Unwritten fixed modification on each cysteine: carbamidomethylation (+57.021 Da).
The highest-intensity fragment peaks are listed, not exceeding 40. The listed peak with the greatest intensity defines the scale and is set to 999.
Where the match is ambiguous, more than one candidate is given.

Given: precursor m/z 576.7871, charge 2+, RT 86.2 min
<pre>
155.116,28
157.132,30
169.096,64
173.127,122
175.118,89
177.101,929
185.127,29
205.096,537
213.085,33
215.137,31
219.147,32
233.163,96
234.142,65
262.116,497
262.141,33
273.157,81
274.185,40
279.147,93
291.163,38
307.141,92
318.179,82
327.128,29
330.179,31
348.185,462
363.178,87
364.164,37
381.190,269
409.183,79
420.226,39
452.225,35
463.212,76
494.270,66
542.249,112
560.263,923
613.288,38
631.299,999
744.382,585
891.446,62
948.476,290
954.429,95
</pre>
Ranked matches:
1. GFGFIAPDGGSK, probability 0.99
Monoisotopic mass: 1151.5611 Da | Precursor mass error: -1.3 ppm | Matched intensity: 86% | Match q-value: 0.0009 | Neutral mass: 1151.560 Da | Stretches of unproven order: G1-F2, S11-K12
Fragment assignments: {"234.142": "y2", "291.163": "y3", "348.185": "y4", "463.212": "y5", "560.263": "y6", "631.299": "y7", "744.382": "y8", "891.446": "y9", "948.476": "y10", "205.096": "b2", "262.116": "b3", "409.183": "b4", "273.157": "y3-H2O", "330.179": "y4-H2O", "542.249": "y6-H2O", "613.288": "y7-H2O", "177.101": "a2", "381.190": "a4", "157.132": "internal IA-CO", "169.096": "internal AP", "185.127": "internal IA", "213.085": "internal PD", "318.179": "internal GFI", "327.128": "internal PDGG"}

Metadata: The peptides result from digestion with trypsin. The instrument in this experiment was Q Exactive.